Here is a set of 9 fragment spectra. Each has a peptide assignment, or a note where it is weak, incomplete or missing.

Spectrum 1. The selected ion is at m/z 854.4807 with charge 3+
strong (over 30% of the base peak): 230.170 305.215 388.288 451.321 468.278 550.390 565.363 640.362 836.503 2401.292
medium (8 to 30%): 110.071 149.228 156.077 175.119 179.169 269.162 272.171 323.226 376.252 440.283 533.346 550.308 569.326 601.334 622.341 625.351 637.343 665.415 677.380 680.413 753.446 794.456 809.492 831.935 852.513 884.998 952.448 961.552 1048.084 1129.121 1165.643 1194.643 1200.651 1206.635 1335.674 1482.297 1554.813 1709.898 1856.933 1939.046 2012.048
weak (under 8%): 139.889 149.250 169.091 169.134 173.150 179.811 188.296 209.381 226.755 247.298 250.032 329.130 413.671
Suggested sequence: [+304.2071]-YTALVD[-18.0106]QEEK[+304.2071]EDVK[+304.2071]
Chance of being right: 0.45
Alternatives: [+304.2071]-YTALVDQE[-18.0106]EK[+304.2071]EDVK[+304.2071] (0.40)
Same sequence; the site is what is uncertain.
Protein's organism: Mus musculus; Neutral mass: 2560.420 Da
Fragment annotation for the leading candidate: 451.321 -> y1, 550.390 -> y2, 665.415 -> y3, 794.456 -> y4, 468.278 -> b1, 569.326 -> b2, 640.362 -> b3, 753.446 -> b4, 852.513 -> b5, 1206.635 -> b8, 1335.674 -> b9, 2012.048 -> b12, 440.283 -> a1, 677.380 -> int. K[+304.2071]ED, 305.215 -> whole tag

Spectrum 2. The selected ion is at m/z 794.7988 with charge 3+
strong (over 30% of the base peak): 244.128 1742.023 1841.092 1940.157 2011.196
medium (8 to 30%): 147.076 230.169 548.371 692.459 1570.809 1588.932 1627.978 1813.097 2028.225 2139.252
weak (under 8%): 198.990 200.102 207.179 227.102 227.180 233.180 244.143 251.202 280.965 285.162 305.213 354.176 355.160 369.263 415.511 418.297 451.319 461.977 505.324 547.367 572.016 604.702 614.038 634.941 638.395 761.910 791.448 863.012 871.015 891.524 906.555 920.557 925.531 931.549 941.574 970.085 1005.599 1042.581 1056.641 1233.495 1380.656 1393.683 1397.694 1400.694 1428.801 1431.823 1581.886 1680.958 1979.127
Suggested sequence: [+304.2071]-K[+304.2071]VK[+304.2071]DEN[+0.9840]NVVAQPQ
Chance of being right: 0.60
Alternatives: [+304.2071]-K[+304.2071]VK[+304.2071]DENN[+0.9840]VVAQPQ (0.15); [+304.2071]-K[+304.2071]VK[+304.2071]DENNVVAQ[+0.9840]PQ (0.10)
Same sequence; the site is what is uncertain.
Protein's organism: Mus musculus; Neutral mass: 2381.375 Da
Fragment annotation for the leading candidate: 147.076 -> y1, 244.128 -> y2, 369.263 -> b1²⁺, 634.941 -> b3²⁺, 692.459 -> b4²⁺, 1627.978 -> b6, 1742.023 -> b7, 1841.092 -> b8, 1940.157 -> b9, 2011.196 -> b10, 2139.252 -> b11, 227.102 -> y2-NH3, 354.176 -> y3-H2O, 355.160 -> y3-NH3, 1813.097 -> a8, 200.102 -> int. AQ, 305.213 -> whole tag

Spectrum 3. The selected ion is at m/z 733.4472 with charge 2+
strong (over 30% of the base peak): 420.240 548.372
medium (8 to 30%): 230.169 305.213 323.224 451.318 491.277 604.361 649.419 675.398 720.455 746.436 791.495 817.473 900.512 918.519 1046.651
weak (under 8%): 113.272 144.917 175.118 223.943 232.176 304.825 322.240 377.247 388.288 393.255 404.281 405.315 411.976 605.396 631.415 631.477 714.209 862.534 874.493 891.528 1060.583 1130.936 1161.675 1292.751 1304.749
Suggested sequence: [+304.2071]-N[+0.9840]ALAAATPK[+304.2071]
Chance of being right: 0.99
Modified residues: a TMTpro tag on the N-terminus, deamidation on N1 and a TMTpro tag on K9; Calculated monoisotopic mass: 1464.8797 Da; Mass error: +0.1 ppm; Matched intensity: 78%; Protein's organism: Mus musculus; Neutral mass: 1464.880 Da
Fragment annotation: 451.318 -> y1, 548.372 -> y2, 649.419 -> y3, 720.455 -> y4, 791.495 -> y5, 862.534 -> y6, 1046.651 -> y8, 420.240 -> b1, 491.277 -> b2, 604.361 -> b3, 675.398 -> b4, 746.436 -> b5, 817.473 -> b6, 918.519 -> b7, 900.512 -> b7-H2O, 305.213 -> whole tag

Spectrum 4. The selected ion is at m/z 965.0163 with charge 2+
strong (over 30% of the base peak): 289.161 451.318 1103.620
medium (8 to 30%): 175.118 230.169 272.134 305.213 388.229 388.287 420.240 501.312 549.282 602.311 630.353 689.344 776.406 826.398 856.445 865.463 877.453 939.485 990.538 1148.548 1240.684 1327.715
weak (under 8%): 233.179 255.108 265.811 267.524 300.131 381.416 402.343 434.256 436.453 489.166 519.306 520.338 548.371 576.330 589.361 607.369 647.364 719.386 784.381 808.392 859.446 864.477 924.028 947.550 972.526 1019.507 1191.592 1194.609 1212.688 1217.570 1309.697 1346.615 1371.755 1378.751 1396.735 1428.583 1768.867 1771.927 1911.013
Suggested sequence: [+304.2071]-DVGAETLLHSC[+47.9847]K[+304.2071]
Chance of being right: 0.40
Neutral mass: 1928.018 Da
Fragment annotation: 451.318 -> y1, 602.311 -> y2, 689.344 -> y3, 826.398 -> y4, 939.485 -> y5, 420.240 -> b1, 519.306 -> b2, 576.330 -> b3, 647.364 -> b4, 776.406 -> b5, 877.453 -> b6, 990.538 -> b7, 1103.620 -> b8, 1240.684 -> b9, 1327.715 -> b10, 808.392 -> y4-H2O, 859.446 -> b6-H2O, 972.526 -> b7-H2O, 1309.697 -> b10-H2O, 1212.688 -> a9, 305.213 -> whole tag

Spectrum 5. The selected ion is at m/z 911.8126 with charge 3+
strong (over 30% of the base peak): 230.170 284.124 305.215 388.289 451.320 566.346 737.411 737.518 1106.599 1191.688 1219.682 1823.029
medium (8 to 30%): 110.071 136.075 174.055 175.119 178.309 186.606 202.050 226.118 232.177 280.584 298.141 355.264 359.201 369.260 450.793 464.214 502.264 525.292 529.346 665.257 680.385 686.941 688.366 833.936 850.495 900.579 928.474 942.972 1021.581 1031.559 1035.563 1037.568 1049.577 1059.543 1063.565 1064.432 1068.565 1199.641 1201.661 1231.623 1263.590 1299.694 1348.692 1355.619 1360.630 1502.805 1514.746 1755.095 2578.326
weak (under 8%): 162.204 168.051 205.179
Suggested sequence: [+304.2071]-K[+304.2071]YC[+45.9877]GLPGEYW[+31.9898]LGNDK[+304.2071]
Chance of being right: 0.40
Neutral mass: 2732.416 Da
Fragment annotation: 451.320 -> y1, 566.346 -> y2, 680.385 -> y3, 737.411 -> y4, 850.495 -> y5, 1068.565 -> y6, 1231.623 -> y7, 1514.746 -> y10, 737.518 -> b1, 369.260 -> b1²⁺, 900.579 -> b2, 450.793 -> b2²⁺, 1049.577 -> b3, 525.292 -> b3²⁺, 1106.599 -> b4, 1219.682 -> b5, 1502.805 -> b8, 1031.559 -> b3-H2O, 1201.661 -> b5-H2O, 1021.581 -> a3, 1191.688 -> a5, 284.124 -> int. PGE, 665.257 -> int. PGEYW[+31.9898], 136.075 -> immonium Y, 305.215 -> whole tag

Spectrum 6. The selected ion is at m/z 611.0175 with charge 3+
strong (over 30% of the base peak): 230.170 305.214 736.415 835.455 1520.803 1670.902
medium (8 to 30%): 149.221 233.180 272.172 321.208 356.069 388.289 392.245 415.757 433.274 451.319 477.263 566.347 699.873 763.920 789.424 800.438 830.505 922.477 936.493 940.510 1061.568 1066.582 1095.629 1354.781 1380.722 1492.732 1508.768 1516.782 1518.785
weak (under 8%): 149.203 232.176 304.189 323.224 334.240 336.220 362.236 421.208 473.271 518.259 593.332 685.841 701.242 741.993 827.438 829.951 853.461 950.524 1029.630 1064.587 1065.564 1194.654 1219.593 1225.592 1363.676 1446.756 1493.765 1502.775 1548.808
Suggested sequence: [+304.2071]-GDK[+304.2071]GEP[+15.9949]GDK[+304.2071]
Chance of being right: 0.75
Neutral mass: 1830.031 Da
Fragment annotation: 451.319 -> y1, 566.347 -> y2, 736.415 -> y4, 922.477 -> y6, 1354.781 -> y7, 362.236 -> b1, 477.263 -> b2, 1095.629 -> b5, 1380.722 -> b8, 334.240 -> a1, 305.214 -> whole tag

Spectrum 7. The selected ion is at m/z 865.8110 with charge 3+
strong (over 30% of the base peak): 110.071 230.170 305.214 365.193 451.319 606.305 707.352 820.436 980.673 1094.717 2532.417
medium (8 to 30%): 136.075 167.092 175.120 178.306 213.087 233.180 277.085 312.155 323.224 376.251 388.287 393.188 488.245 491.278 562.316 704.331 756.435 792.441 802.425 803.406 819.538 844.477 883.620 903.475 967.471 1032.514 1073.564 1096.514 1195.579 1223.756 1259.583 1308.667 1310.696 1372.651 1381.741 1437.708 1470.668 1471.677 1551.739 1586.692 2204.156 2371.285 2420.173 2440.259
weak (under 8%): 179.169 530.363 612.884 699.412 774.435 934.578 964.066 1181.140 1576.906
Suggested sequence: [+304.2071]-GEDTLM[+15.9949]EYLENPK[+304.2071]K[+304.2071]
Chance of being right: 0.99
Modified residues: a TMTpro tag on the N-terminus, oxidation on M6, a TMTpro tag on K13 and a TMTpro tag on K14; Calculated monoisotopic mass: 2594.4083 Da; Mass error: +1.1 ppm; Matched intensity: 49%; Protein's organism: Mus musculus; Neutral mass: 2594.411 Da
Fragment annotation: 451.319 -> y1, 883.620 -> y2, 980.673 -> y3, 1094.717 -> y4, 1223.756 -> y5, 491.278 -> b2, 606.305 -> b3, 707.352 -> b4, 820.436 -> b5, 967.471 -> b6, 1096.514 -> b7, 1259.583 -> b8, 1372.651 -> b9, 802.425 -> b5-H2O, 903.475 -> b6-CH4SO, 1032.514 -> b7-CH4SO, 1195.579 -> b8-CH4SO, 1308.667 -> b9-CH4SO, 1437.708 -> b10-CH4SO, 1551.739 -> b11-CH4SO, 792.441 -> a5, 844.477 -> precursor-CH4SO³⁺, 136.075 -> immonium Y, 305.214 -> whole tag

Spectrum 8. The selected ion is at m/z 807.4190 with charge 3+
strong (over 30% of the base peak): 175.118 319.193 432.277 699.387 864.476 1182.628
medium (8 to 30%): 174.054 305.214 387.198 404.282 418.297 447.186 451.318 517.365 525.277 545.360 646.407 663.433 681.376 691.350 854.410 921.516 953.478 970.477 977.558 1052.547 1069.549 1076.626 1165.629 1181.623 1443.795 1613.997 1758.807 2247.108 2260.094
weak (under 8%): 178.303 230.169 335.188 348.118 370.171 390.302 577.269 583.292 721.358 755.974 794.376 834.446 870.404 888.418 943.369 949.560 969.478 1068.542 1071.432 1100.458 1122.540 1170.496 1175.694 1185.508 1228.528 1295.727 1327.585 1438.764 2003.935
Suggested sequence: [+304.2071]-LVEW[+31.9898]IVVQC[+45.9877]GPDVGRPDR
Chance of being right: 0.40
Neutral mass: 2419.235 Da
Fragment annotation: 175.118 -> y1, 387.198 -> y3, 699.387 -> y6, 418.297 -> b1, 517.365 -> b2, 646.407 -> b3, 864.476 -> b4, 977.558 -> b5, 1076.626 -> b6, 1175.694 -> b7, 370.171 -> y3-NH3, 583.292 -> y5-NH3, 681.376 -> y6-H2O, 1100.458 -> y10-NH3, 1327.585 -> y12-NH3, 390.302 -> a1, 949.560 -> a5, 447.186 -> int. VEW[+31.9898], 525.277 -> int. PDVGR, 305.214 -> whole tag

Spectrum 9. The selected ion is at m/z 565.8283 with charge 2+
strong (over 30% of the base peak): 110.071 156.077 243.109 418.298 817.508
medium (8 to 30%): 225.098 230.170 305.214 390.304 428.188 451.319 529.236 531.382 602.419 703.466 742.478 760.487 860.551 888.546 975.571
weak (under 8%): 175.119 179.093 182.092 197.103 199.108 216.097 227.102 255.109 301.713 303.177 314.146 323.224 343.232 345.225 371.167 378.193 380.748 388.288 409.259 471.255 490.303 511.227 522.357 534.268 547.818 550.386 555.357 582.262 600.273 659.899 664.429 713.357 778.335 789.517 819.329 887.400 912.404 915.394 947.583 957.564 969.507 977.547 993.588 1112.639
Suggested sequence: [+304.2071]-ILATGGASH
Chance of being right: 0.99
Modified residues: a TMTpro tag on the N-terminus; Calculated monoisotopic mass: 1129.6416 Da; Mass error: +0.4 ppm; Matched intensity: 81%; Protein's organism: Mus musculus; Neutral mass: 1129.642 Da
Fragment annotation: 156.077 -> y1, 243.109 -> y2, 314.146 -> y3, 371.167 -> y4, 428.188 -> y5, 529.236 -> y6, 600.273 -> y7, 713.357 -> y8, 418.298 -> b1, 531.382 -> b2, 602.419 -> b3, 703.466 -> b4, 760.487 -> b5, 817.508 -> b6, 888.546 -> b7, 975.571 -> b8, 225.098 -> y2-H2O, 511.227 -> y6-H2O, 582.262 -> y7-H2O, 742.478 -> b5-H2O, 957.564 -> b8-H2O, 390.304 -> a1, 789.517 -> a6, 860.551 -> a7, 947.583 -> a8, 216.097 -> int. TGG, 110.071 -> immonium H, 305.214 -> whole tag

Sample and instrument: Sample species: Mus musculus. Peptides were generated by digestion with trypsin. Instrument for these spectra: Orbitrap Fusion Lumos.